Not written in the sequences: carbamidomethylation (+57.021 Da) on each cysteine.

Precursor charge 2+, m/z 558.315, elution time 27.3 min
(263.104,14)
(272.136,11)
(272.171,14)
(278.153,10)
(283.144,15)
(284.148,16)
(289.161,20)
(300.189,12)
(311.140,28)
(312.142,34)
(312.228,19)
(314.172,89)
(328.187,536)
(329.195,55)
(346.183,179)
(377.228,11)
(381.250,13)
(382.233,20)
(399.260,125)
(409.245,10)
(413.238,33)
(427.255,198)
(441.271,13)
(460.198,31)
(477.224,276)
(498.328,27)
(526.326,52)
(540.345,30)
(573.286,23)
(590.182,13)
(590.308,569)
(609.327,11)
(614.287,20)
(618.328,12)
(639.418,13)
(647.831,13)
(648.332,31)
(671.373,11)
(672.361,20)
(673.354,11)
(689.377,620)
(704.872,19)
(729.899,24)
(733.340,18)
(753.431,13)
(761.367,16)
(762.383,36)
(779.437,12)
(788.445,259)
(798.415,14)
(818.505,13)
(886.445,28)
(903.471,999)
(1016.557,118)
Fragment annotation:
m/z 903.471: y(8)
m/z 689.377: y(6)
m/z 590.308: y(5)
m/z 328.187: b(3)
m/z 477.224: y(4)
m/z 788.445: y(7)
m/z 427.255: b(4)
m/z 346.183: y(3)
m/z 399.260: a(4)
m/z 1016.557: y(9)
m/z 314.172: DVV internal
m/z 526.326: b(5)
m/z 460.198: y(4)-NH3
m/z 886.445: y(8)-NH3
m/z 498.328: a(5)
m/z 573.286: y(5)-NH3
m/z 289.161: y(2)
m/z 312.228: VVL internal
m/z 300.189: a(3)
m/z 272.136: y(2)-NH3
m/z 409.245: b(4)-H2O
Peptide matches:
#1 VLDVVLMGNR - 99%
Formula: C48H86N14O14S; Monoisotopic mass: 1114.6169 Da; Share of listed intensity explained: 87%; Measured neutral mass: 1114.615 Da

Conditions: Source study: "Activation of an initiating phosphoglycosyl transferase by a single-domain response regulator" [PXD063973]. The sample comes from Myxococcus xanthus DK 1622. Experimental condition: strain: DK1622 background; material: cells. The protease here was trypsin. Instrument: Orbitrap Exploris 480, HCD.